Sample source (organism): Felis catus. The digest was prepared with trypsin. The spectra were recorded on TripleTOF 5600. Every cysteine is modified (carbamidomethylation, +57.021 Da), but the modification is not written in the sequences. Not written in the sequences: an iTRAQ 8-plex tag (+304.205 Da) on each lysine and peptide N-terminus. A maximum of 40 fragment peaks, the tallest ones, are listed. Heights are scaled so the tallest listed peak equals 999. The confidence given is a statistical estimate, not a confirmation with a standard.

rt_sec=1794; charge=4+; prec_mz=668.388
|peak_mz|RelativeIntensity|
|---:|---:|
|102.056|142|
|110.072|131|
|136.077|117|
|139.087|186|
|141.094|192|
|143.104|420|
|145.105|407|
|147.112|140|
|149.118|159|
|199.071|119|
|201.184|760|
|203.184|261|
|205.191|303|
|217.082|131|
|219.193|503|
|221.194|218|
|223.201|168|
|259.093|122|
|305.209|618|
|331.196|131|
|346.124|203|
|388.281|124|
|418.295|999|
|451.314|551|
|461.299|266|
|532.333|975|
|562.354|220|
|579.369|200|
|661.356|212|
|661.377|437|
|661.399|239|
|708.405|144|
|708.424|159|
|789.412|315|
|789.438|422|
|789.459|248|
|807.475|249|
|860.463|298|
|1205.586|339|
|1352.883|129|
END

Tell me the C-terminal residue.
Lysine, K.

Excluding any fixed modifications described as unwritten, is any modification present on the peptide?
No, nothing to report.

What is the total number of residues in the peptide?
15 residues long.

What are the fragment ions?
451.314 [y1 +K], 579.369 [y2 +Q], 708.424 [y3 +E], 807.475 [y4 +V], 1352.883 [y6 +LK], 418.295 [b1 +L], 532.333 [b2 +N], 661.377 [b3 +E], 789.438 [b4 +Q], 860.463 [b5 +A], 1205.586 [b8 +SEE], 562.354 [y2-NH3], 789.459 [y4-H2O], 199.071 [int SE-H2O], 217.082 [int SE], 346.124 [int SEE], 305.209 [cleaved tag]

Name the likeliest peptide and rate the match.
LNEQASEEILKVEQK [near certain, 99%]

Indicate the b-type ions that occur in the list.
b1, b2, b3, b4, b5 and b8.

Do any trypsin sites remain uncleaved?
Missed cleavage count: 1; located after K11.

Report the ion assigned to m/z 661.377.
m/z 661.377, ion b3, the first 3 residues (LNE), charge 1+.